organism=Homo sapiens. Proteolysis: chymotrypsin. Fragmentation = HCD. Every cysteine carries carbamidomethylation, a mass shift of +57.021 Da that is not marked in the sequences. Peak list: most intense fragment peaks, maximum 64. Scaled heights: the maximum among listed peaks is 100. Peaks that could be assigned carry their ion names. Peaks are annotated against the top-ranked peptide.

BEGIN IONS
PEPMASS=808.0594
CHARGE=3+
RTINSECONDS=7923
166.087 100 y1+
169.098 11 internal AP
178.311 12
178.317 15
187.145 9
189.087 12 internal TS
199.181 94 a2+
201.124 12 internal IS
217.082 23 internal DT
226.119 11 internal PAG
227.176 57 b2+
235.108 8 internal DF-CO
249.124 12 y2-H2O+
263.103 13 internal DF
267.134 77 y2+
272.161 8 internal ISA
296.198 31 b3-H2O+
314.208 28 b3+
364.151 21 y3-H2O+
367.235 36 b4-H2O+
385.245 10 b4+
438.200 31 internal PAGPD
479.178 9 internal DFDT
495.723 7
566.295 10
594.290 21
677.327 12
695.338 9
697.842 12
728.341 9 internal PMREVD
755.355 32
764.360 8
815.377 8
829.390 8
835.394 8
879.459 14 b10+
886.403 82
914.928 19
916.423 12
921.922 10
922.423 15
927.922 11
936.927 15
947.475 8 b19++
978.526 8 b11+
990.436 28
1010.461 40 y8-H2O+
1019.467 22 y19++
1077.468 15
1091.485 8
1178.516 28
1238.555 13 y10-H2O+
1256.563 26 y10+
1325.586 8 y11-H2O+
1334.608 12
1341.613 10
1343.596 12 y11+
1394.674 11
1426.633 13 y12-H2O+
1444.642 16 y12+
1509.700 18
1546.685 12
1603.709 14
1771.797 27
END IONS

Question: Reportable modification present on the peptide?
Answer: Negative.

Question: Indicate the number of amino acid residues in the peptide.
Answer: Length: 23 residues.

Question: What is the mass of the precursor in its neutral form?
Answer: Take the m/z, subtract 1.00728, multiply what remains by 3, and you get 2421.156 Da.

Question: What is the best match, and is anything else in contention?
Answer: LISAPAGPDGVTSPMREVDFDTF
Confidence in the match: secure
Other contenders: nothing close

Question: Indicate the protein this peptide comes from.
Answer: FRAS1-related extracellular matrix protein 2 (FREM2, Q5SZK8), residues 2436 to 2458.